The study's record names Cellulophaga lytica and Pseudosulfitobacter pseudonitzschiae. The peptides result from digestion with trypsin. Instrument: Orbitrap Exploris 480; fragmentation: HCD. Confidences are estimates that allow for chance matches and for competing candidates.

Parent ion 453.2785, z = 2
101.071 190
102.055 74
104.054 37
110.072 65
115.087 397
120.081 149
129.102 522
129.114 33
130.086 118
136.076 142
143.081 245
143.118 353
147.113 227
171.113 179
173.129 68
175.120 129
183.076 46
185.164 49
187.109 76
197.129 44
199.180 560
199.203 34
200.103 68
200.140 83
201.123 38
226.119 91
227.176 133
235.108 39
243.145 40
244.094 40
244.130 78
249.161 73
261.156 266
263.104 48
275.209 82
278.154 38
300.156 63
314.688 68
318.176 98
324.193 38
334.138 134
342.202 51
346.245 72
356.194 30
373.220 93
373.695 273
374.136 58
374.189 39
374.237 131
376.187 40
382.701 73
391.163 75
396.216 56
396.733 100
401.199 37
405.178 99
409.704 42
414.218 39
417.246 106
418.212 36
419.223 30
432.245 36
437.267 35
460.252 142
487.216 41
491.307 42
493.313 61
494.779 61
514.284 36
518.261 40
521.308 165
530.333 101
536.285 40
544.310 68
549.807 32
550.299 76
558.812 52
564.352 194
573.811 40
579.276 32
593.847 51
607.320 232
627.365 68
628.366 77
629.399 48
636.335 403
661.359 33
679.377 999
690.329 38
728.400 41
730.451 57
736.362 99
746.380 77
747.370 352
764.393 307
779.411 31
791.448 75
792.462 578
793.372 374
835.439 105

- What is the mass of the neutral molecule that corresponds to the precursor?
  904.542 Da; that is (m/z − 1.00728) times 2.

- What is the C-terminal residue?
  K = lysine.

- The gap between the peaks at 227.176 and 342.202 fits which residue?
  Here the gap is 115.026, a match for aspartate (D) with its residue mass of 115.027.

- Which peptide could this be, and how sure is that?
  ILDAFAKK
Confidence: confident
Other contenders: none in contention

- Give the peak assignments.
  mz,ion
679.377,y6
792.462,y7
199.180,a2
129.102,y1-H2O
147.113,y1
564.352,y5
120.081,Imm-F
334.138,int. DAF
227.176,b2
130.086,y1-NH3
396.733,y7^2
405.178,int. DAFA
275.209,y2
346.245,y3
493.313,y4
342.202,b3
324.193,b3-H2O
Likely co-fragmented peptide: LGEFSPTR (2+), giving b2 171.113, y1 175.120, b3 300.156, y3 373.220, y4 460.252, y5 607.320, y6 736.362